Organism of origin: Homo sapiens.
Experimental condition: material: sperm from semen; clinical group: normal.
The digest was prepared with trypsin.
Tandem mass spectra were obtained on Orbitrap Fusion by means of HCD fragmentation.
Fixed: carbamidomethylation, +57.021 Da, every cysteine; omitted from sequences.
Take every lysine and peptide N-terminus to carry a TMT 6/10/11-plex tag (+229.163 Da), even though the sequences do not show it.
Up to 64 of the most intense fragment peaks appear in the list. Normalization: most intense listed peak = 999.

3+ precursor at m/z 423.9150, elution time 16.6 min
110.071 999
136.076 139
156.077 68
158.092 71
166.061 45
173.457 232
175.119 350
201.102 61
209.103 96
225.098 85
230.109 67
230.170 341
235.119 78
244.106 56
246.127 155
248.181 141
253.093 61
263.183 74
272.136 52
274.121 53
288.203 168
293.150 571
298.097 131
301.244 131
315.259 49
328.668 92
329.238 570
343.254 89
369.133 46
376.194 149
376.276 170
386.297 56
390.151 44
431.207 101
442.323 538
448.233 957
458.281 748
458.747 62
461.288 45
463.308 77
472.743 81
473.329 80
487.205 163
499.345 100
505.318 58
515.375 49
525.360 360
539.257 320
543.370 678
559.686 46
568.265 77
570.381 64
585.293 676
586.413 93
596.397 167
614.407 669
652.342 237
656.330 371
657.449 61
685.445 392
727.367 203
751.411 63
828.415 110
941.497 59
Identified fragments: 110.071 (imm H); 158.092 (y1-NH3); 175.119 (y1); 209.103 (int. AH); 230.170 (tag ion); 246.127 (int. CI-CO); 274.121 (int. CI); 288.203 (y2); 293.150 (y4++); 298.097 (int. HC); 301.244 (a1); 328.668 (y5++); 329.238 (b1); 369.133 (int. AHC); 431.207 (y3-NH3); 442.323 (b2); 448.233 (y3); 515.375 (a3); 525.360 (b3-H2O); 543.370 (b3); 568.265 (y4-NH3); 585.293 (y4); 586.413 (a4); 596.397 (b4-H2O); 614.407 (b4); 656.330 (y5); 657.449 (a5); 685.445 (b5); 727.367 (y6); 828.415 (y7); 941.497 (y8)
Likeliest peptide: VLTAAHCIR - 0.99
Theoretical neutral mass: 1268.7226 Da; Error: +0.4 ppm; Share of listed intensity explained: 71%; Specificity: one end was not made by the enzyme